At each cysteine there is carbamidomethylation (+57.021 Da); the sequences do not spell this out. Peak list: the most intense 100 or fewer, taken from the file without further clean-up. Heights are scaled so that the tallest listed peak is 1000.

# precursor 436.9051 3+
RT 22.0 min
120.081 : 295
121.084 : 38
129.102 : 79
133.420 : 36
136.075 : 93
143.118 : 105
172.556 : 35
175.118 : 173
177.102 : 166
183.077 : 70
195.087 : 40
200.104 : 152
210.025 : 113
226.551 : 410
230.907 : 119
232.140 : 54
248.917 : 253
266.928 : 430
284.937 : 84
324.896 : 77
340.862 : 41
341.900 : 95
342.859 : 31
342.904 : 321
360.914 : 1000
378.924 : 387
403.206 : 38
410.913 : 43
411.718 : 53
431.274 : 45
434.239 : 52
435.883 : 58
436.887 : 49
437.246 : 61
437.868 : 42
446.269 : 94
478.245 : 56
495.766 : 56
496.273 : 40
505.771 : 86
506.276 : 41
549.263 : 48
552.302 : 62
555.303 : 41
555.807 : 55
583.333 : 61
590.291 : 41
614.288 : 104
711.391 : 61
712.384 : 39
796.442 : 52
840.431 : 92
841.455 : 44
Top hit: AQVGIEQHTIGR
Confidence: 99%
Mods: none; Elemental formula: C55H93N19O18; Error: -0.9 ppm; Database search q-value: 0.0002; Protein match: Protein kinase domain-containing protein (FOMPIDRAFT_1164267, S8FBU3); Residues: 1016-1027; Measured neutral mass: 1307.693 Da
Interpreted peaks: y1 = 175.118, b2 = 200.104, y4 = 446.269, y7 = 840.431, y9^2 = 505.771, b2-NH3 = 183.077, y5 = 583.333, y6 = 711.391, y10^2 M+1 = 555.807, y2 = 232.140, y7-H2O^2 = 411.718, y10^2 = 555.303, y9^2 M+1 = 506.276

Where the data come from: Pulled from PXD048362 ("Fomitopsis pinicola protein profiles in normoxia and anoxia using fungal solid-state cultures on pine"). The sample material stems from Fomitopsis pinicola. The peptides result from digestion with trypsin. Acquired on Orbitrap Exploris 480.